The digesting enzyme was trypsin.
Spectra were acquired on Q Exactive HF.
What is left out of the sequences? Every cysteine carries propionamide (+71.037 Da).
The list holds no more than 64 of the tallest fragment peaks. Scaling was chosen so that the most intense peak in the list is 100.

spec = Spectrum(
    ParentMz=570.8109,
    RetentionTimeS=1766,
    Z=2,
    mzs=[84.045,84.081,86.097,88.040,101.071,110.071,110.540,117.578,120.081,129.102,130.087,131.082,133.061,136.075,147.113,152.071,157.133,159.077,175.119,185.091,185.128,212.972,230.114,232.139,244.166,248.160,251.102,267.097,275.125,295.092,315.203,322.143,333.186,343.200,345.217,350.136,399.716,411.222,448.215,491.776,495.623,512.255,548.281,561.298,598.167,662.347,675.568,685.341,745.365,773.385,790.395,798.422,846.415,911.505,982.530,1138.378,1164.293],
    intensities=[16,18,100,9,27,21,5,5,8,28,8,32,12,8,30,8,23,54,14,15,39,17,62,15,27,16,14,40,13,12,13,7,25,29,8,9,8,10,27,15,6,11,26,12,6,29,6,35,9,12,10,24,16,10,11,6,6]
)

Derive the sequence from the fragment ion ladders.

The precursor, m/z 570.8109 with charge state 2+, has neutral mass 1139.607 Da.

Beginning at water plus a proton (19.018), read the y ions from the C-terminus:
y1 147.113: +128.095 = K
y2 248.160: +101.047 = T
y3 411.222: +163.062 = Y
y4 548.281: +137.059 = H
y5 685.341: +137.060 = H
y6 798.422: +113.081 = L/I
y7 911.505: +113.083 = L/I
Spacing between the final y ion and MH+: 229.11 = a mass that would fit Q + T

b series | from N-terminus | start H+ (1.007):
b2 159.077: +158.070 = a mass that would fit A + S, or G + T
b3 230.114: +71.037 = A
b4 343.200: +113.086 = L/I

That gives <158.070>ALLHHYTK; these steps do not settle the rest. Each L may be isoleucine.

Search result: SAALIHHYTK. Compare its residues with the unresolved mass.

158.070 = SA (calculated 158.069)
Peptide mass: 1139.609 Da (calculated).

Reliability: firm
Ions assigned:
84.081 imm(K-NH3)
86.097 imm(L/I)
110.071 imm(H)
129.102 y1-H2O+
130.087 y1-NH3+
131.082 a2+
136.075 imm(Y)
147.113 y1+
157.133 int(AL-CO)
159.077 b2+
185.128 int(AL)
230.114 b3+
248.160 y2+
275.125 int(HH)
315.203 a4+
343.200 b4+
399.716 y6++
411.222 y3+
491.776 y8++
548.281 y4+
685.341 y5+
798.422 y6+
911.505 y7+